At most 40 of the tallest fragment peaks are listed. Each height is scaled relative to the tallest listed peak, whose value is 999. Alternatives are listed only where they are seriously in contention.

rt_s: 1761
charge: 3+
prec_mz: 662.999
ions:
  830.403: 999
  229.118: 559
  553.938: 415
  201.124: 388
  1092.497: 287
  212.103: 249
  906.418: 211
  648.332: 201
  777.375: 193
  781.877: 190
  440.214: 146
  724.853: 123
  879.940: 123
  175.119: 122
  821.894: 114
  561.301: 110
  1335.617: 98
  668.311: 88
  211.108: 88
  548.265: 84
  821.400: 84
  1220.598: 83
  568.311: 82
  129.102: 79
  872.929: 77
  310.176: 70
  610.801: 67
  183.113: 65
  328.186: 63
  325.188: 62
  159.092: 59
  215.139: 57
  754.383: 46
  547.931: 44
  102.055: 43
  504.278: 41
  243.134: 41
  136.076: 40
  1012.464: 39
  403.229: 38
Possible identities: {"EVVPNIDKWEESGTIDR": "confident, 99%"}
Molecular formula: C86H135N23O31; Matched intensity: 91%; Bonds covered: 14 of 16; Source protein: Isovaleryl-CoA dehydrogenase (Celly_0535, F0RA41); Location: 24-40; Protein's organism: Cellulophaga lytica; Measured neutral mass: 1985.975 Da; Order not shown by the fragments: E1-V2, I15-D16
Peak assignments: [(175.119, "y1"), (403.229, "y3"), (504.278, "y4"), (561.301, "y5"), (648.332, "y6"), (777.375, "y7"), (906.418, "y8"), (1092.497, "y9"), (1220.598, "y10"), (610.801, "y10 2+"), (1335.617, "y11"), (668.311, "y11 2+"), (724.853, "y12 2+"), (781.877, "y13 2+"), (830.403, "y14 2+"), (553.938, "y14 3+"), (879.940, "y15 2+"), (229.118, "b2"), (328.186, "b3"), (821.400, "y14-H2O 2+"), (821.894, "y14-NH3 2+"), (211.108, "b2-H2O"), (310.176, "b3-H2O"), (102.055, "a1"), (201.124, "a2"), (212.103, "internal PN"), (215.139, "internal TI"), (325.188, "internal PNI"), (440.214, "internal PNID"), (568.311, "internal PNIDK"), (159.092, "immonium W")]

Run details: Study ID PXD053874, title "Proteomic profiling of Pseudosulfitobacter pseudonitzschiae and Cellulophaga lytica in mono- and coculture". Species listed for the study: Cellulophaga lytica and Pseudosulfitobacter pseudonitzschiae. Digestion protease: trypsin. Instrument used: Orbitrap Exploris 480. Fragmentation used: HCD.